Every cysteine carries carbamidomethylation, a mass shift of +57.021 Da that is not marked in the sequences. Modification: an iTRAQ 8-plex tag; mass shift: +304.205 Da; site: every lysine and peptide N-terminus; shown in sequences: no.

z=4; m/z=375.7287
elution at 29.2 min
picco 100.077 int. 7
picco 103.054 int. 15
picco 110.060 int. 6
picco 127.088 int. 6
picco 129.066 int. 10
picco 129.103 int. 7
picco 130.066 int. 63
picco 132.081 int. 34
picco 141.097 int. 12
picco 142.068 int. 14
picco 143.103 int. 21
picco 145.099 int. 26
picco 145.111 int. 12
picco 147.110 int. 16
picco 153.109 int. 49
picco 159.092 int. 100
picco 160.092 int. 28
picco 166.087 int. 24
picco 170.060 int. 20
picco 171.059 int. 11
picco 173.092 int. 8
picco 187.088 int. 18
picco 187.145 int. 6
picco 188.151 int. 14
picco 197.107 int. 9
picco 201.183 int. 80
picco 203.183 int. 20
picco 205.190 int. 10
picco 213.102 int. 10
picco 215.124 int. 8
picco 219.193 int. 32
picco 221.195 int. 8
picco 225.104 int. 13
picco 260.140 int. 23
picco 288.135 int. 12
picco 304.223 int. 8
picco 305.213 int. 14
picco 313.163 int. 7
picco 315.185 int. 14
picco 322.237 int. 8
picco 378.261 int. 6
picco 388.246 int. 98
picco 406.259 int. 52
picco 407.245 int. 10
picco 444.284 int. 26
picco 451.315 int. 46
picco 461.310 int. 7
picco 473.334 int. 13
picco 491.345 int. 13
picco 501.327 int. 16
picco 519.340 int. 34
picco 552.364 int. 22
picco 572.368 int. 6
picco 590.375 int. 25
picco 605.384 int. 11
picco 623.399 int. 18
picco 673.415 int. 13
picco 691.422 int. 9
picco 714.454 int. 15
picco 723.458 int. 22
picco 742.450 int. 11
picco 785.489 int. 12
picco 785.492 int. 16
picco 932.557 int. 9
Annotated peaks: immonium W (159.092); b1 (406.259); y1 (451.315); b2 (519.340); b3 (590.375); y2 (552.364); y3 (623.399); b2-H2O (501.327); cleaved tag (305.213); a2 (491.345); b4-H2O (673.415); y3-H2O (605.384); b4 (691.422); b3-H2O (572.368); a1 (378.261)
Possible sequences: {"TLATWATK": "very high"}
Chemical formula: C55[13C]14H114N16[15N]2O18 | Theoretical neutral mass: 1498.8969 Da | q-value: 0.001 | From protein: Importin subunit beta-1 (Kpnb1, P70168) | Location: 860-867 | Organism: Mus musculus | Observed mass: 1498.886 Da | Order taken from the database: none

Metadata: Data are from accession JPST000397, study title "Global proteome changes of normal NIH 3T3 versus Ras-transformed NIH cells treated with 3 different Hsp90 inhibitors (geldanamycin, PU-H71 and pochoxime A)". This one is from Mus musculus. Conditions of this sample: material: cultured fibroblast cells; time: 24 h treatment; medium: DMEM with 10% fetal bovine serum; mixed in run: normal NIH-3T3 and Ras-transformed NIH-3T3 cells treated with vehicle (DMSO), geldanamycin, PU-H71 or pochoxime A. Proteins were cut into peptides with trypsin. The instrument used was TripleTOF 5600.